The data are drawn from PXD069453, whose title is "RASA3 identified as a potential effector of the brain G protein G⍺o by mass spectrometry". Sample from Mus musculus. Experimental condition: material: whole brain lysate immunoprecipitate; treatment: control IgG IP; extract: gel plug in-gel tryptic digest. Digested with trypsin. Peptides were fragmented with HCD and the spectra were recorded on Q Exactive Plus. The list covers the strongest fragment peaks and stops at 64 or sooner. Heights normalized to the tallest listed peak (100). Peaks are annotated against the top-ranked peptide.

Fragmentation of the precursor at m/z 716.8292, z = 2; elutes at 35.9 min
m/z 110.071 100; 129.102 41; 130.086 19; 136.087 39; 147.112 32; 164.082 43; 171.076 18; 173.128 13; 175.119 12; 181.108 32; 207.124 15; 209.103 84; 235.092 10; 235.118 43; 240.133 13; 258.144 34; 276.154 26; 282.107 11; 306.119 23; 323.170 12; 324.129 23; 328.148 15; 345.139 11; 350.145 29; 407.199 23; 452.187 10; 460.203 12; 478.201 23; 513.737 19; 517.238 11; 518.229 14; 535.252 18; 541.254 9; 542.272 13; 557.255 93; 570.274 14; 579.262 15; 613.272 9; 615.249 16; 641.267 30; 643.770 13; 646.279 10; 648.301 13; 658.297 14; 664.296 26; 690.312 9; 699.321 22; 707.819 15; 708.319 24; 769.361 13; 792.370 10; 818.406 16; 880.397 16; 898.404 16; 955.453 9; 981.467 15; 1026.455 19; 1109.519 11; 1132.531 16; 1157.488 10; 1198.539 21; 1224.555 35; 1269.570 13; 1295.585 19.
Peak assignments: -
Peptide call: no peptide assigned
Precursor neutral mass: 1431.644 Da